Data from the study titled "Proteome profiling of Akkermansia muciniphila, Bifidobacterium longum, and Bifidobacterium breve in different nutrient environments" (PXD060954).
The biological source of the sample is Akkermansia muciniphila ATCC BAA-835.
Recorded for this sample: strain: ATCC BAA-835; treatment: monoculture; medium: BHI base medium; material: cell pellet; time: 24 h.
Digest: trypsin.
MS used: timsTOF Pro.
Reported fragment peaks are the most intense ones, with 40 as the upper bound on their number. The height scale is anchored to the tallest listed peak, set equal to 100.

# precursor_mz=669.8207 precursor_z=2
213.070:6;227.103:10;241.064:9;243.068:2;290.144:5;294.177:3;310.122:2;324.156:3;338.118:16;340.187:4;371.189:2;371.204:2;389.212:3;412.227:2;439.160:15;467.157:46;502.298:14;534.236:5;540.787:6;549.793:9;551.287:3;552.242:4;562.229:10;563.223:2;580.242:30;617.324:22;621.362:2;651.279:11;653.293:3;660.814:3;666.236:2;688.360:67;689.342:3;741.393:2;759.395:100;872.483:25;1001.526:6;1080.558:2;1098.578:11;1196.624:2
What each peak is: 290.144 is y2 +DR, 389.212 is y3 +V, 502.298 is y4 +L, 617.324 is y5 +D, 688.360 is y6 +A, 759.395 is y7 +A, 872.483 is y8 +L, 1001.526 is y9 +E, 1098.578 is y10 +P, 549.793 is y10 2+, 241.064 is b2 +C[Pyro-carbamidomethyl]P, 338.118 is b3 +P, 467.157 is b4 +E, 580.242 is b5 +L, 651.279 is b6 +A, 371.204 is y3-H2O, 741.393 is y7-H2O, 1080.558 is y10-H2O, 540.787 is y10-H2O 2+, 562.229 is b5-H2O, 213.070 is a2, 310.122 is a3, 439.160 is a4, 660.814 is prec-H2O 2+, 227.103 is int PE, 324.156 is int PPE, 340.187 is int PEL, 371.189 is int LAAD
Best candidate: C[Pyro-carbamidomethyl]PPELAADLVDR (confidence 0.75)